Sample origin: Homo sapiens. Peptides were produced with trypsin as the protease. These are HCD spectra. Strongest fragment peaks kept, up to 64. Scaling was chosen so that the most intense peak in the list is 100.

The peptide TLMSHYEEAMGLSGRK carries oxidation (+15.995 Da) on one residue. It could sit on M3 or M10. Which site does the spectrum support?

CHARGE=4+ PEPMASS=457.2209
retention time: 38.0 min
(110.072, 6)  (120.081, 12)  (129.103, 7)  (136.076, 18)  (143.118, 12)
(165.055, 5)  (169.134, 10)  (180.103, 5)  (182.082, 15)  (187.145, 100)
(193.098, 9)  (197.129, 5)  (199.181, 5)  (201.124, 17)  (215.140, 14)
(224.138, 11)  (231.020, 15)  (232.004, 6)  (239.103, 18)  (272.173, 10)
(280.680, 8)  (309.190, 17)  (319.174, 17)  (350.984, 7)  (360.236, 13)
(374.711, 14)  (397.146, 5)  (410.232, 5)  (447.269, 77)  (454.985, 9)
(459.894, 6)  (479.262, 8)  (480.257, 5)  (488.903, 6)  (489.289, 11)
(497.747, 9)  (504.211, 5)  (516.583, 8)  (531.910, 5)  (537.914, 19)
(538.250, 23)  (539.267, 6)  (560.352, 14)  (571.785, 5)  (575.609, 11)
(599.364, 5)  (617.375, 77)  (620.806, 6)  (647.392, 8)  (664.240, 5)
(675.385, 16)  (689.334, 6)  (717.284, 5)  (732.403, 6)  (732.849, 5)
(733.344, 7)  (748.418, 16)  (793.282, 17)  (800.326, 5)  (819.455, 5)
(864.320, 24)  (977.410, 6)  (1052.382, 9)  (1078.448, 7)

Putting the modification on M3 matches y7(2+) at 374.711, y7 at 748.418 and b9 at 1078.448; putting it on M10 does not. It sits on M3: TLM[+15.9949]SHYEEAMGLSGRK.

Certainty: secure
Marked peaks:
187.15	a2
447.27	y4
617.38	y6
538.25	y14(3+) M+1
537.91	y14(3+)
136.08	imm(Y)
201.12	int LS
309.19	y6(2+)
748.42	y7
374.71	y7(2+)
215.14	b2
560.35	y5
360.24	y3
224.14	y4(2+)
575.61	y15(3+)
280.68	y5(2+)
1078.45	b9
129.10	y1-18
733.34	y13(2+) M+1
488.90	y13(3+)
620.81	y11(2+)
459.89	y12(3+)
110.07	imm(H)
689.33	y12(2+)
819.46	y8
197.13	b2-18
732.85	y13(2+)
410.23	y8(2+)
599.36	y6-18
504.21	b8(2+)